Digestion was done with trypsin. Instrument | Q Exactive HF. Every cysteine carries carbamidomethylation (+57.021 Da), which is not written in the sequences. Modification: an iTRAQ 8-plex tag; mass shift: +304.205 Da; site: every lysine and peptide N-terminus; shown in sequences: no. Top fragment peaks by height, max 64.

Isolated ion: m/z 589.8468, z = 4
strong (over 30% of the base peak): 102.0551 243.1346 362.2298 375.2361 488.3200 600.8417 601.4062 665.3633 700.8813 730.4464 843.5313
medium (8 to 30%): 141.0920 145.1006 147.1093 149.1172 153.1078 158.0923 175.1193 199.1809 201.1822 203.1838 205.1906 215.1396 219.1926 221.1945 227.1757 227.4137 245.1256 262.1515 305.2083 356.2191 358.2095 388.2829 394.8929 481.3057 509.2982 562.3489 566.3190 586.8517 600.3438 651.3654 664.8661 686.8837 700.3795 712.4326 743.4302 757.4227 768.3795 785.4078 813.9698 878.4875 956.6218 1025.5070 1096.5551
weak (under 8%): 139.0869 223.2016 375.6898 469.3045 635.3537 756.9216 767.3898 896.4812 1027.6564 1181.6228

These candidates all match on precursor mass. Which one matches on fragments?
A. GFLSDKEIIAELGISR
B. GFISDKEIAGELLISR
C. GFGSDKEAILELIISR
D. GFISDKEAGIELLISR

C
b and y ions matched to peaks: 5 for A, 10 for B, 19 for C and 12 for D.

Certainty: almost certain, 99%
Annotation: 102.0551 -> imm(E), 158.0923 -> y1-NH3, 175.1193 -> y1, 199.1809 -> int IL-CO, 215.1396 -> int LE-CO, 227.1757 -> int IL, 243.1346 -> int LE, 245.1256 -> y2-NH3, 262.1515 -> y2, 356.2191 -> int ILE, 358.2095 -> y3-NH3, 362.2298 -> b1, 375.2361 -> y3, 469.3045 -> int ILEL, 481.3057 -> a2, 488.3200 -> y4, 509.2982 -> b2, 562.3489 -> int KE, 566.3190 -> b3, 600.8417 -> b6^2+, 601.4062 -> y5, 635.3537 -> b4-H2O, 665.3633 -> b7^2+, 700.8813 -> b8^2+, 712.4326 -> y6-H2O, 730.4464 -> y6, 757.4227 -> b9^2+, 768.3795 -> b5, 813.9698 -> b10^2+, 843.5313 -> y7, 878.4875 -> b11^2+, 956.6218 -> y8, 1027.6564 -> y9